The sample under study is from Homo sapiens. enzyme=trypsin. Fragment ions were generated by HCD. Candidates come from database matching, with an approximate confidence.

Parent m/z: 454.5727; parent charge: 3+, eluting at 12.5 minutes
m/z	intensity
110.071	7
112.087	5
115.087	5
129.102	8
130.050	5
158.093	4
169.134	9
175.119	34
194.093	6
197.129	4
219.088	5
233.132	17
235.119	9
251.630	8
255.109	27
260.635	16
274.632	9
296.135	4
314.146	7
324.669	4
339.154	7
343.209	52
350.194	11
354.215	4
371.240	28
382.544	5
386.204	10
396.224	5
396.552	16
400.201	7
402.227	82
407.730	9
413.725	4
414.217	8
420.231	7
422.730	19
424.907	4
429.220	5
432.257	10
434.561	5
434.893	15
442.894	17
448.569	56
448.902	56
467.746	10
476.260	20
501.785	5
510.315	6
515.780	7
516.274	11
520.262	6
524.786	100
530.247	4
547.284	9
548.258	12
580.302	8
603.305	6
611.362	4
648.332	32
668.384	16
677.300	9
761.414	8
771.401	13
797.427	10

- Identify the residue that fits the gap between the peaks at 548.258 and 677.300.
  gap=129.042; residue=glutamate (E); residue mass=129.043

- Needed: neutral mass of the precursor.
  1360.696 Da, found by subtracting 1.00728 from the m/z and multiplying the difference by 3.

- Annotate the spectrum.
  [(524.79, "y9^2+"), (402.23, "y10^3+"), (448.90, "precursor-17^3+"), (448.57, "precursor-18^3+"), (343.21, "y6^2+"), (175.12, "y1"), (371.24, "y3"), (476.26, "y8^2+"), (668.38, "y6-17"), (548.26, "b4"), (516.27, "y9-17^2+"), (350.19, "y9^3+"), (797.43, "y7-17"), (467.75, "y8-17^2+"), (169.13, "int PV-28"), (677.30, "b5"), (407.73, "y7^2+"), (235.12, "int PH"), (274.63, "b4^2+"), (314.15, "b2"), (110.07, "imm(H)"), (339.15, "b5^2+"), (515.78, "y9-18^2+"), (520.26, "a4"), (510.32, "y4-17"), (112.09, "imm(R-17)"), (130.05, "a1"), (158.09, "y1-17"), (197.13, "int PV"), (611.36, "y5-17"), (296.14, "b2-18"), (530.25, "b4-18"), (354.22, "y3-17")]

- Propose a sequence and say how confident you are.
  * [Acetyl]-DRPHEGTRPVR 0.99